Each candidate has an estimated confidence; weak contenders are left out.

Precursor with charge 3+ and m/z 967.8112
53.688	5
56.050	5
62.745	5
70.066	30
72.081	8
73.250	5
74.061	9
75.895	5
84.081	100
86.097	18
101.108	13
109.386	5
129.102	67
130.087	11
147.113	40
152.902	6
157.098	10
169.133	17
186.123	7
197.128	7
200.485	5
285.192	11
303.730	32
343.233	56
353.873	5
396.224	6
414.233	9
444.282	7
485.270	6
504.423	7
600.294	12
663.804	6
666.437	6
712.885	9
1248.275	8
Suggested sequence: KGVEADSVTISEDYRPDFM[+15.9949]LSTTPVK, 0.90
PTMs: oxidation on M19
Theoretical neutral mass: 2900.4114 Da
Precursor error: +0.1 ppm
Share of listed intensity explained: 80%
Cleavages seen: 8 of 25
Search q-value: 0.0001
Order taken from the database: K1-G2, S7-T22, P24-V25
Ions assigned: 147.11 y1+ +K | 74.06 y1++ | 343.23 y3+ +PV | 444.28 y4+ +T | 186.12 b2+ +KG | 285.19 b3+ +V | 414.23 b4+ +E | 485.27 b5+ +A | 600.29 b6+ +D | 129.10 y1-H2O+ | 130.09 y1-NH3+ | 396.22 b4-H2O+ | 101.11 a1+ | 157.10 internal GV | 169.13 internal PV-CO | 197.13 internal PV | 70.07 imm. P | 72.08 imm. V | 84.08 imm. K-NH3 | 86.10 imm. L/I

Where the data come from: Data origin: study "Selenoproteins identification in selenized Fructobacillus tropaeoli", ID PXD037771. The material is from Fructobacillus tropaeoli. Sample details: strain: CRL 2034; material: cell-free extract; medium: MRSf; time: 24 h growth; extract: size-exclusion chromatography selenium peak fraction, trypsin digest. Enzyme: trypsin. The fragmentation method was HCD, and the measurements were made on Q Exactive HF.